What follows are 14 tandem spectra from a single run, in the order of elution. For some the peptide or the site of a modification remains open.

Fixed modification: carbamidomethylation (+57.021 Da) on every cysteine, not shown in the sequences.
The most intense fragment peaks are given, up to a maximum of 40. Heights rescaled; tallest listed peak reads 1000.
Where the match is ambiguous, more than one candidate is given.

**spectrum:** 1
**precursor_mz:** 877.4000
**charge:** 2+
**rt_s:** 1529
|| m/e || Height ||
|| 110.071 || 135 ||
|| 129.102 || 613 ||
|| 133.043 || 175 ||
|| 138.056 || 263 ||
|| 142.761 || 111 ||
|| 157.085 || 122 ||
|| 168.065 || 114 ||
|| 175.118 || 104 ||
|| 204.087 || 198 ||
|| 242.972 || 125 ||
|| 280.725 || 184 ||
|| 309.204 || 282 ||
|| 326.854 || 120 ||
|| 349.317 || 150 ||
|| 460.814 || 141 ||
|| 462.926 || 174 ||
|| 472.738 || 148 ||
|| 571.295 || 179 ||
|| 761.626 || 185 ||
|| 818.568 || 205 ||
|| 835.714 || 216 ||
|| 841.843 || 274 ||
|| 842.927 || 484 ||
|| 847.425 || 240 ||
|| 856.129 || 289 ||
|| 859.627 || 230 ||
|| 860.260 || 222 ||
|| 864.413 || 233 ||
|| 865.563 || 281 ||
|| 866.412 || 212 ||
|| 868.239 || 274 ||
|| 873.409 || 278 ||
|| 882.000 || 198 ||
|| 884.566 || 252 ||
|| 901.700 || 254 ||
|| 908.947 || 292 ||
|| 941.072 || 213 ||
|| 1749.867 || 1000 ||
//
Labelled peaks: 133.043 = imm C(cam)
Potential peptides: {"KYCFNYYYLKEY": "40%", "anything else": "60%"}
Measured neutral mass: 1752.785 Da

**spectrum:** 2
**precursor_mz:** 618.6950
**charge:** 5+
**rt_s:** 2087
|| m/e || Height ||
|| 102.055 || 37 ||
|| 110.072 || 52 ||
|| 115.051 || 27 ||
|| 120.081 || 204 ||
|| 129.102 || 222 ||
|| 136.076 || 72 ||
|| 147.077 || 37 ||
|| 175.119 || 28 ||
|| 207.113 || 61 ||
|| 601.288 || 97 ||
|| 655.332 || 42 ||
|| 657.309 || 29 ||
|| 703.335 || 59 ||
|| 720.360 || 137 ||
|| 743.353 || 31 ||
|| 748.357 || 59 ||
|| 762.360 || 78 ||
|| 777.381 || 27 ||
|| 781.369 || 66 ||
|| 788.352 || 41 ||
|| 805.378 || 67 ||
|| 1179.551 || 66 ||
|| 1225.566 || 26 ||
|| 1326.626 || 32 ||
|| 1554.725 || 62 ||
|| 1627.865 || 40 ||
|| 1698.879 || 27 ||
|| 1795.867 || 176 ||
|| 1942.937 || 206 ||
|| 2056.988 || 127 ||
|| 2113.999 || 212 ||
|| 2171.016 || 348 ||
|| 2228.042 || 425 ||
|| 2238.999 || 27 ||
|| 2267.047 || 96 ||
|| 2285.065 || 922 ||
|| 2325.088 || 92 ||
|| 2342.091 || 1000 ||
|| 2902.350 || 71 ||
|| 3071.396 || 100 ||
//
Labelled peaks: 102.055 = imm E | 120.081 = imm F | 136.076 = imm Y | 601.288 = y4 | 748.357 = y5 | 1179.551 = y18-NH3^2+ | 2228.042 = b18 | 2325.088 = b19-NH3 | 2342.091 = b19
Potential peptides: {"NMNQNLKQDTEYDIFYIPNFQKYY": "30%", "anything else": "70%"}
Measured neutral mass: 3088.439 Da

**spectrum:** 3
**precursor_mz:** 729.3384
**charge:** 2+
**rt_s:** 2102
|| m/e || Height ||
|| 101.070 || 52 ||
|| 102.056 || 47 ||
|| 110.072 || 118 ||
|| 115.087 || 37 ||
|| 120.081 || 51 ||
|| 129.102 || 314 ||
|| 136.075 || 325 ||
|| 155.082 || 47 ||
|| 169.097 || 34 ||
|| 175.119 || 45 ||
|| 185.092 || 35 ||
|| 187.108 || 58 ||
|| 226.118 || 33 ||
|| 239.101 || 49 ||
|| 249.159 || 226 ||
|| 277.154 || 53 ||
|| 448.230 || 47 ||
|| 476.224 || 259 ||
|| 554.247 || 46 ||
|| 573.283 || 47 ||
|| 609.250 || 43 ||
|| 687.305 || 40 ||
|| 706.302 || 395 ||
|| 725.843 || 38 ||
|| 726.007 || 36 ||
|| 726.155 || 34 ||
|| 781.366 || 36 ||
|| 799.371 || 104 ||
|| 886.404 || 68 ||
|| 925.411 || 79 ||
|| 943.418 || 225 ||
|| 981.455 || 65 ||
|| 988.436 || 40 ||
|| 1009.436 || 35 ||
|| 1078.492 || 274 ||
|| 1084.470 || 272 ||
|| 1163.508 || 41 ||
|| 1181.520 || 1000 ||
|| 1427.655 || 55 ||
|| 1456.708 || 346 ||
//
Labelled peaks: 102.056 = imm E | 110.072 = imm H | 136.075 = imm Y | 185.092 = int. PS | 239.101 = y2 | 249.159 = a2 | 277.154 = b2 | 476.224 = int. PPSGH | 609.250 = y6 | 706.302 = y7 | 1084.470 = y11 | 1163.508 = y12-H2O | 1181.520 = y12
Potential peptides: {"YIPPSGHPPESGYG": "90%"}
Elemental formula: C67H92N16O21
Measured neutral mass: 1456.662 Da
Residues whose order the peaks leave open: Y1-I2, P4-H7, P9-G12, Y13-G14

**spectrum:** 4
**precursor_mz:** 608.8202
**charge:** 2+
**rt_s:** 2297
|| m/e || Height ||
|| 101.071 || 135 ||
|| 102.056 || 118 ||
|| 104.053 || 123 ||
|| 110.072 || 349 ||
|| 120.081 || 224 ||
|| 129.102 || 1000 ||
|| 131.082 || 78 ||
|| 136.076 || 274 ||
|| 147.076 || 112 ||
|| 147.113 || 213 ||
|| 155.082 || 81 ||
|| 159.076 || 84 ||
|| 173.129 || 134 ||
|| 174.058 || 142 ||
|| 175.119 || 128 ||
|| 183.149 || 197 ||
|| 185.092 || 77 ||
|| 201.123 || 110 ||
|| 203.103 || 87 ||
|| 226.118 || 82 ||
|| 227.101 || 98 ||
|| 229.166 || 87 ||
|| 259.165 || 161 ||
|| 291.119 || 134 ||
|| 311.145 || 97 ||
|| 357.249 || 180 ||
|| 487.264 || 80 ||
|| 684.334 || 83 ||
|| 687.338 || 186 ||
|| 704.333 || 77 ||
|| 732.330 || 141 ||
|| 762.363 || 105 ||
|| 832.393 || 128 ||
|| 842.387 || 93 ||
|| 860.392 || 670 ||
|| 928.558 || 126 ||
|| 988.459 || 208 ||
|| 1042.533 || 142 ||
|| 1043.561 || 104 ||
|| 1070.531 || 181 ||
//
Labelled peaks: 101.071 = imm Q | 104.053 = imm M | 129.102 = y1-H2O | 147.113 = y1 | 174.058 = b1 | 357.249 = y3 | 732.330 = b6 | 832.393 = a7 | 842.387 = b7-H2O | 860.392 = b7 | 928.558 = y8 | 1042.533 = a9 | 1070.531 = b9
Potential peptides: {"(ac)-MDTSRVQPIK": "85%", "anything else": "15%"}
Elemental formula: C51H89N15O17S
Measured neutral mass: 1215.626 Da
Residues whose order the peaks leave open: T3-V6, P8-I9

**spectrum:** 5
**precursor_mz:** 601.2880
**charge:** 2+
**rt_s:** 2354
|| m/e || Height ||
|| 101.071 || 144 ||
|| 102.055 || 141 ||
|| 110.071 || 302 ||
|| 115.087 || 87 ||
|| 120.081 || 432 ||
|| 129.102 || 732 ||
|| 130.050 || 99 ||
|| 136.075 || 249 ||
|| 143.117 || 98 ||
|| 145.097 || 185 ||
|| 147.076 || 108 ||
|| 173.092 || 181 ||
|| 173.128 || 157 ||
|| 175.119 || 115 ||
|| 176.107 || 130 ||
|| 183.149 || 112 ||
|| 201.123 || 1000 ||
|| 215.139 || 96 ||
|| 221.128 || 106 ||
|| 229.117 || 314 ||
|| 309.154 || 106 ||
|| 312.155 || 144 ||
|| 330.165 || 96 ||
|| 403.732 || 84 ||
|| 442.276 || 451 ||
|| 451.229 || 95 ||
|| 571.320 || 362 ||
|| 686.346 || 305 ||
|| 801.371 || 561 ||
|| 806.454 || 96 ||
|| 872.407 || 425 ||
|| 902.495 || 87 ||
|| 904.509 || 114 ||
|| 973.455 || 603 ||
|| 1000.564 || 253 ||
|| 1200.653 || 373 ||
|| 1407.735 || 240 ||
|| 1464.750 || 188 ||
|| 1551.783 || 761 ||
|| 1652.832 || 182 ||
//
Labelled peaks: 102.055 = imm E | 145.097 = int. TA-CO | 173.092 = int. TA | 175.119 = y1 | 201.123 = a2 | 215.139 = int. IT | 229.117 = b2 | 312.155 = b3-H2O | 330.165 = b3 | 442.276 = y4 | 571.320 = y5 | 686.346 = y6 | 801.371 = y7 | 872.407 = y8 | 973.455 = y9
Potential peptides: {"DITADDEPLGR": "99%"}
Elemental formula: C49H80N14O21
Measured neutral mass: 1200.561 Da
Residues whose order the peaks leave open: D1-I2, P8-G10

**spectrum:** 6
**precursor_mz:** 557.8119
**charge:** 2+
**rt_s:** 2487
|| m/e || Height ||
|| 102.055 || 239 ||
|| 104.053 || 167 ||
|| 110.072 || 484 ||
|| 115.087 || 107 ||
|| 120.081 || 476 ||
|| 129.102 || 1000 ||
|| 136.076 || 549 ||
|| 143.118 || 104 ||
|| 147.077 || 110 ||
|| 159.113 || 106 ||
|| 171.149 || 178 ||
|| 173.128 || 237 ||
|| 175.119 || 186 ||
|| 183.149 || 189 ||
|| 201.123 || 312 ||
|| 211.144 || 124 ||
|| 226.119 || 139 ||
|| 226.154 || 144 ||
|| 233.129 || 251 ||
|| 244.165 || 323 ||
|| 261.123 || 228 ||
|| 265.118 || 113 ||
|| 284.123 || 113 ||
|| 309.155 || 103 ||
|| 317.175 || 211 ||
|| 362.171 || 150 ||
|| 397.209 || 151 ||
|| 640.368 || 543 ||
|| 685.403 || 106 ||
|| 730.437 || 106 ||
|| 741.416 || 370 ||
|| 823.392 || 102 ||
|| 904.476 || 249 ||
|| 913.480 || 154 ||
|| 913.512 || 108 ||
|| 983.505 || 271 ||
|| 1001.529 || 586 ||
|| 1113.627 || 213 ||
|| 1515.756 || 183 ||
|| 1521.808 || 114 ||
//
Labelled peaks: 102.055 = imm E | 129.102 = y1-H2O | 136.076 = imm Y | 183.149 = a2 | 211.144 = b2 | 226.154 = y2-H2O | 244.165 = y2 | 284.123 = int. PGE | 362.171 = int. PYT | 397.209 = int. PGEI | 640.368 = y6 | 741.416 = y7 | 904.476 = y8 | 1001.529 = y9
Potential peptides: {"IPYTPGEIPK": "98%"}
Elemental formula: C53H83N11O15
Measured neutral mass: 1113.609 Da
Residues whose order the peaks leave open: P5-I8, P9-K10

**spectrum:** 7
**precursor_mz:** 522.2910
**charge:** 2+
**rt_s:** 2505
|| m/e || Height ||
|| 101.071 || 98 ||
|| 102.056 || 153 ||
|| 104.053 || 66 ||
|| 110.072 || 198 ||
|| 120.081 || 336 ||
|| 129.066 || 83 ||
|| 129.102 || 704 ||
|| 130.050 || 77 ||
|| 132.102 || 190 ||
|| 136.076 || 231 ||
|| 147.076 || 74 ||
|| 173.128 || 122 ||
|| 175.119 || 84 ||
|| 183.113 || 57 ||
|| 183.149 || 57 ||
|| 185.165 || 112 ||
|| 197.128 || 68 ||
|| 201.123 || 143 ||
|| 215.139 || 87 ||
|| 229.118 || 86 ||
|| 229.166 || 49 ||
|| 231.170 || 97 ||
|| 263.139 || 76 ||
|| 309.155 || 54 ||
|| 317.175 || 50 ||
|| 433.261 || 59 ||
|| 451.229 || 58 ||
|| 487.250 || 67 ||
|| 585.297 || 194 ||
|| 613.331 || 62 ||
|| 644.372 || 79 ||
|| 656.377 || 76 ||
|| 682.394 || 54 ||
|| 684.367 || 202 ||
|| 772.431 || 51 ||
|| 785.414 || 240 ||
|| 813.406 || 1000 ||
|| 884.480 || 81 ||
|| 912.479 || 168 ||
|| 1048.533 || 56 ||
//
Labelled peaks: 102.056 = imm E | 132.102 = y1 | 231.170 = y2 | 585.297 = b5 | 656.377 = a6 | 684.367 = b6 | 785.414 = a7 | 813.406 = b7 | 884.480 = a8 | 912.479 = b8
Potential peptides: {"IREGEVEVL": "90%"}
Elemental formula: C45H78N12O16
Measured neutral mass: 1042.567 Da
Residues whose order the peaks leave open: I1-E5

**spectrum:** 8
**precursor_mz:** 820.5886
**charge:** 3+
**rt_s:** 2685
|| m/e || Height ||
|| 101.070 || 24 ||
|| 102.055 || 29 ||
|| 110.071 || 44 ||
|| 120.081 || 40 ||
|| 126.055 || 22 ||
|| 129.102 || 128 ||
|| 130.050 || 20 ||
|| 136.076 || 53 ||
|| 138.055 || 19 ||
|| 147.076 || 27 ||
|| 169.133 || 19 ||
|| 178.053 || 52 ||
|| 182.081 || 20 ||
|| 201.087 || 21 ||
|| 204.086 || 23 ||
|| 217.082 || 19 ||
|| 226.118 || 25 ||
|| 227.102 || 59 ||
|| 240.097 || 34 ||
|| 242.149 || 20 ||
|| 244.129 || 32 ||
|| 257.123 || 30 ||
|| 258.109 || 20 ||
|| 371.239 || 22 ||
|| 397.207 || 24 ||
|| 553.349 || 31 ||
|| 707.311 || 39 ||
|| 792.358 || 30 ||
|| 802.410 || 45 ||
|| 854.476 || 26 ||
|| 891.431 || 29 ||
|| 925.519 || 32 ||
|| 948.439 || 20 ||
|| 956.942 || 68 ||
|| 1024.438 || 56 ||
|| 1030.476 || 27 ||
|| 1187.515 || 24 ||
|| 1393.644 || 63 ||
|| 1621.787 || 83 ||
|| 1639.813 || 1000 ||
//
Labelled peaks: -
Potential peptides: no peptide assigned
Measured neutral mass: 2458.744 Da

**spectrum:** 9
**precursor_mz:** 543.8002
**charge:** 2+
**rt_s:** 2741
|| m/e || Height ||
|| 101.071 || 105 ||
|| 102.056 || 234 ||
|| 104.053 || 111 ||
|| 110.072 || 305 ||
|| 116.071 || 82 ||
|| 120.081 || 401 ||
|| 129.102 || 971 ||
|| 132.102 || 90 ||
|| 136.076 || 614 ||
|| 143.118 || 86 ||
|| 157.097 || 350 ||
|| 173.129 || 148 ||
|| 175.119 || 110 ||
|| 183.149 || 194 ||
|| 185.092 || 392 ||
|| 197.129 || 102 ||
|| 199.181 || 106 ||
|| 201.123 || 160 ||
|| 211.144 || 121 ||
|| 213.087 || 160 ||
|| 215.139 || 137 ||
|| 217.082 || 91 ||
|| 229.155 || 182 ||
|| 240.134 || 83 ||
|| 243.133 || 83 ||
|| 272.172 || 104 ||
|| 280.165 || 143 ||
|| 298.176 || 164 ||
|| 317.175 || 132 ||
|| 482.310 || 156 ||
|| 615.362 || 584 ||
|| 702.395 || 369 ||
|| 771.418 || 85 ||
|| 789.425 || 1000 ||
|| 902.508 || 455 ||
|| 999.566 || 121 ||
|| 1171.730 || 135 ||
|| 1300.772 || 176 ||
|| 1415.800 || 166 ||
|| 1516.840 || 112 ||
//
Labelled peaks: 120.081 = imm F | 157.097 = a2 | 173.129 = int. LS-CO | 175.119 = y1 | 183.149 = int. PL-CO | 185.092 = b2 | 197.129 = int. PV | 201.123 = int. LS | 211.144 = int. PL | 272.172 = y2 | 280.165 = b3-H2O | 298.176 = b3 | 615.362 = y5 | 702.395 = y6 | 771.418 = y7-H2O | 789.425 = y7 | 902.508 = y8 | 999.566 = y9
Potential peptides: {"SPLSSPVFPR": "99%"}
Elemental formula: C50H79N13O14
Measured neutral mass: 1085.586 Da
Residues whose order the peaks leave open: P6-F8

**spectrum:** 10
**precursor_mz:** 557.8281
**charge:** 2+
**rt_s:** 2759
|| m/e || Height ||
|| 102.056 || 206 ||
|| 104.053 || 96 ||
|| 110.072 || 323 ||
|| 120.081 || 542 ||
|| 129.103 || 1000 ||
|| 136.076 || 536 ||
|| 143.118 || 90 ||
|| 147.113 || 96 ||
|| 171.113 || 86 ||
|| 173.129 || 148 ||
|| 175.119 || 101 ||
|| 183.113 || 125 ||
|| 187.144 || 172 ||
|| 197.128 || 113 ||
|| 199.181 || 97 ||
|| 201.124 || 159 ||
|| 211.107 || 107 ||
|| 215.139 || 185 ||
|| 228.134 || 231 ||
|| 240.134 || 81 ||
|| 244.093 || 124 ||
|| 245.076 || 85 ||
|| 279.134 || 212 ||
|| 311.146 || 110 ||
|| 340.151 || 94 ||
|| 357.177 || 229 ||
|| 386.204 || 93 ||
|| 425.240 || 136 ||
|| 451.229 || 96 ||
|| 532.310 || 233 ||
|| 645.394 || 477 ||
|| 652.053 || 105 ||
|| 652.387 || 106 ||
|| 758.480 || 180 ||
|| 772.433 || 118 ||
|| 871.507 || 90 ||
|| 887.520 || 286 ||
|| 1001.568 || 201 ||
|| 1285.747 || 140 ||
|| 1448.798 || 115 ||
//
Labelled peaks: 102.056 = imm E | 129.103 = y1-H2O | 147.113 = y1 | 211.107 = b2-NH3 | 228.134 = b2 | 340.151 = b3-NH3 | 357.177 = b3 | 386.204 = int. LSNA | 532.310 = y5 | 645.394 = y6 | 758.480 = y7 | 887.520 = y8 | 1001.568 = y9
Potential peptides: {"INEILSNALK": "99%"}
Elemental formula: C49H87N13O16
Measured neutral mass: 1113.642 Da
Residues whose order the peaks leave open: S6-L9

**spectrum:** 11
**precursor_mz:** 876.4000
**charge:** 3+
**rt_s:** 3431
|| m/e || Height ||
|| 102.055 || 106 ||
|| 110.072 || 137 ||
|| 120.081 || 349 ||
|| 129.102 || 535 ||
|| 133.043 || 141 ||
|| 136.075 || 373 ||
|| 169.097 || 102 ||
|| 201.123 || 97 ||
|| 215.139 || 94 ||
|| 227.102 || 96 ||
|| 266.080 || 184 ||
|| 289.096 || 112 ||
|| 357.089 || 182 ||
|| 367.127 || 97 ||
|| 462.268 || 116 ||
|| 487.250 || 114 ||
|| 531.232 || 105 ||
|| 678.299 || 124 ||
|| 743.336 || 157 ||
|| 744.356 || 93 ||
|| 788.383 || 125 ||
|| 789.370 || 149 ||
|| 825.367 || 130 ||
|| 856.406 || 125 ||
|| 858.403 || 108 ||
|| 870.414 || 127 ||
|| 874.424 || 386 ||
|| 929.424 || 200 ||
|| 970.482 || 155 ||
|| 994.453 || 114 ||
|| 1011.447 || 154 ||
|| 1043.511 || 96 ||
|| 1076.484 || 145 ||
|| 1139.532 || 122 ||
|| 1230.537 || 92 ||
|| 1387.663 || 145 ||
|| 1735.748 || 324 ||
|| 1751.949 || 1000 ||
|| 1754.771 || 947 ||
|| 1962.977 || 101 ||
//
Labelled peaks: -
Potential peptides: none found
Measured neutral mass: 2626.178 Da

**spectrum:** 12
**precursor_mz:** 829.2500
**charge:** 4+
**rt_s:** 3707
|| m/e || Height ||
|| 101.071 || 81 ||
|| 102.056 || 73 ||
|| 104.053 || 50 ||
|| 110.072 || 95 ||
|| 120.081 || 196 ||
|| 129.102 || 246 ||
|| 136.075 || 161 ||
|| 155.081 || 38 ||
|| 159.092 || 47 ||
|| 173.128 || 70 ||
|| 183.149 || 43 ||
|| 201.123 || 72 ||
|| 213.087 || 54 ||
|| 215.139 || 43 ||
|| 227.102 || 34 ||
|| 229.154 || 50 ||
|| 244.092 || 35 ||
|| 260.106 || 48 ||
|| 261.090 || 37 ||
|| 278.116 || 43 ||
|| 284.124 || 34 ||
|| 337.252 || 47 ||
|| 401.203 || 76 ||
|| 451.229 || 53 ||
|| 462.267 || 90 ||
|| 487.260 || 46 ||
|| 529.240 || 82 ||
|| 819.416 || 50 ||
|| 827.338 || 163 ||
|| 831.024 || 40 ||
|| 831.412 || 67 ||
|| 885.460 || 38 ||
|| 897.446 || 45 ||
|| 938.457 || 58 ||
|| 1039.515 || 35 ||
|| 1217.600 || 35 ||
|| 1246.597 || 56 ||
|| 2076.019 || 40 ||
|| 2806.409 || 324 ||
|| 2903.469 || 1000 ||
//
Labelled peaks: -
Potential peptides: no reliable match
Measured neutral mass: 3312.971 Da

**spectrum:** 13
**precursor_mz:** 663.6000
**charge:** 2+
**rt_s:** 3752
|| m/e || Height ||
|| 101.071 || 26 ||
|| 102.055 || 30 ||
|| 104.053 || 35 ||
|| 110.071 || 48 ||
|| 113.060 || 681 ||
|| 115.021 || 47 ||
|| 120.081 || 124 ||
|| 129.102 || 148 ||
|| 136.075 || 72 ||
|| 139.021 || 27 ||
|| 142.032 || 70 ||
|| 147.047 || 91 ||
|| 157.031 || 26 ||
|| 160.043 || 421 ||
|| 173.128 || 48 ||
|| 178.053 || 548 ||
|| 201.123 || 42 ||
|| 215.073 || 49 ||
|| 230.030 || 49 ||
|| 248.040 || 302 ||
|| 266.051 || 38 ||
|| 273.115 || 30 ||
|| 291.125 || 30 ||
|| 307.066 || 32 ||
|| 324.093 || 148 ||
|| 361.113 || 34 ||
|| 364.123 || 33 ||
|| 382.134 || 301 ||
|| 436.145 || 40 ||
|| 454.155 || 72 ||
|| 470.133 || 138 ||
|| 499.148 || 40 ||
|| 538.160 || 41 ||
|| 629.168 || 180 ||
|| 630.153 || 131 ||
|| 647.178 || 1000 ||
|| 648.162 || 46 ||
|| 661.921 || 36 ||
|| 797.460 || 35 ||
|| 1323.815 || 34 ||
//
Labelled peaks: -
Potential peptides: not identified
Measured neutral mass: 1325.185 Da

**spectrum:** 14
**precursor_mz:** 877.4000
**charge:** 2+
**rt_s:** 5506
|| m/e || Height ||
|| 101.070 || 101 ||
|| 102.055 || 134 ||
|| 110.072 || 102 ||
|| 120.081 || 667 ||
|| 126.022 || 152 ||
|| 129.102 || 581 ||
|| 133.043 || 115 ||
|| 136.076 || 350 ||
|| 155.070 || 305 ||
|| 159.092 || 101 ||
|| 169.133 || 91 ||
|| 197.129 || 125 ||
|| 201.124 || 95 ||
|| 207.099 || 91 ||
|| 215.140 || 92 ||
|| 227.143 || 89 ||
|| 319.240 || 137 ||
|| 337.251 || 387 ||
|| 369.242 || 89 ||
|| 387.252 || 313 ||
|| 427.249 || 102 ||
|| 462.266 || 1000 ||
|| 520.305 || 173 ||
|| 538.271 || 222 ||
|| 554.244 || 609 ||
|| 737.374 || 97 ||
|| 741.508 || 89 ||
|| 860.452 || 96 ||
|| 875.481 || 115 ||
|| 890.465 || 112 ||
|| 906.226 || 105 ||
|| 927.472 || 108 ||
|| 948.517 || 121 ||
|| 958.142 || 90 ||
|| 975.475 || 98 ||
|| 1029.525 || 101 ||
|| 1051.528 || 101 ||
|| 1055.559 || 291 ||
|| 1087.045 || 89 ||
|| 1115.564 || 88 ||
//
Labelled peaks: 102.055 = imm E | 120.081 = imm F | 133.043 = imm C(cam) | 136.076 = imm Y
Potential peptides: {"KYCFNYYYLKEY": "30%", "TAM(ox)YYCVRRGSMRS": "25%", "anything else": "45%"}
More than one peptide fits the precursor and some of the fragments.
Measured neutral mass: 1752.785 Da

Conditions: The sample is from Mus musculus. There was no protease digestion in this experiment. The instrument used was Q Exactive.